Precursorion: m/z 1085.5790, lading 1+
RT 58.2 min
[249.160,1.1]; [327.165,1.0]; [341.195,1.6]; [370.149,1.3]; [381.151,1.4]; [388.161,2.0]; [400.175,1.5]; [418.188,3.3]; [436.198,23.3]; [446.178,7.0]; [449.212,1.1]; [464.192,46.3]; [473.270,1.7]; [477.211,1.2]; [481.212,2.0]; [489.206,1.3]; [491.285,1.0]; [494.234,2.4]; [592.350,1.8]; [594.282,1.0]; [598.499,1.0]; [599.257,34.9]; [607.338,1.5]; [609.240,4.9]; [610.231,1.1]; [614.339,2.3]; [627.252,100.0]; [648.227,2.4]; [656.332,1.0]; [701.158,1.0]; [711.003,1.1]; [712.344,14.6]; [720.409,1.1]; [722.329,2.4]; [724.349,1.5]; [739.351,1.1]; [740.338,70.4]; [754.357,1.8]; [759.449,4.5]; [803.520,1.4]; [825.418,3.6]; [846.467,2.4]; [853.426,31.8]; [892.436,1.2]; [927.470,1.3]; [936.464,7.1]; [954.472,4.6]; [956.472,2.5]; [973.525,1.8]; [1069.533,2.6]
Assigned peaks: y6 (759.449); y7 +S (846.467); b4 (464.192); b5 +Y (627.252); b6 +I (740.338); b7 +L (853.426); b8 +T (954.472); b4-H2O (446.178); b5-H2O (609.240); b5-NH3 (610.231); b6-H2O (722.329); b8-H2O (936.464); a4 (436.198); a5 (599.257); a6 (712.344); a7 (825.418); int(SHY-H2O) (370.149); int(SHY) (388.161); int(YILT) (491.285)
Best match: (pyro)-QQSHYILTL
Confidence: 99%
Monoisotopic mass: 1084.5553 Da; Precursor mass error: +15.1 ppm; Share of listed intensity explained: 88%; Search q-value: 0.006; Protein match: Ral GTPase-activating protein subunit alpha-2 (RALGAPA2, Q2PPJ7); Protein positions: 1314-1322

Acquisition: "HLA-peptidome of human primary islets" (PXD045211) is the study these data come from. The biological material was derived from Homo sapiens. The sample: material: pancreatic islets; clinical group: non-diabetic donor; treatment: none (untreated); extract: HLA class I-bound peptides (W6/32 immunoprecipitation). Digestion protocol: none (no protease). The peptides were measured on timsTOF SCP.